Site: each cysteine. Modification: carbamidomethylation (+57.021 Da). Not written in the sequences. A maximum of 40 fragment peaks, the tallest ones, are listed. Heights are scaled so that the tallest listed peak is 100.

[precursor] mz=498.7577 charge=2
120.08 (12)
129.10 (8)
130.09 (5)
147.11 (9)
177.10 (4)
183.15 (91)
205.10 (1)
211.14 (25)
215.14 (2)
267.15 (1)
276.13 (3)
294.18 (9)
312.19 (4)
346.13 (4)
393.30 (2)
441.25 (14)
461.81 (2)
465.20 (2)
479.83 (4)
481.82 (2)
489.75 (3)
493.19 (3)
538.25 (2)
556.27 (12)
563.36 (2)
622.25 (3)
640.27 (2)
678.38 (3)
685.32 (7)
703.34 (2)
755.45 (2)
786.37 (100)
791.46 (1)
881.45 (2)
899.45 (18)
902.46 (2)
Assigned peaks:
mz,ion
147.11,y(1) +K
294.18,y(2) +F
441.25,y(3) +F
556.27,y(4) +D
685.32,y(5) +E
786.37,y(6) +T
899.45,y(7) +I
211.14,b(2) +PI
312.19,b(3) +T
129.10,y(1)-H2O
130.09,y(1)-NH3
881.45,y(7)-H2O
538.25,b(5)-H2O
183.15,a(2)
489.75,p-H2O++
215.14,int IT
346.13,int TED
493.19,int TEDF
120.08,F immonium
Top candidate: PITEDFFK - 99%
Mods: none
Elemental formula: C48H69N9O14
Theoretical neutral mass: 995.4964 Da
Bond coverage: 7 of 7
Protein match: Conserved oligomeric Golgi complex subunit 6 (COG6, Q9Y2V7)
Position in protein: 177-184
Organism: Homo sapiens
Neutral mass: 995.501 Da
Order taken from the database: none

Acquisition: The specimen is from Homo sapiens. Fragmentation = HCD.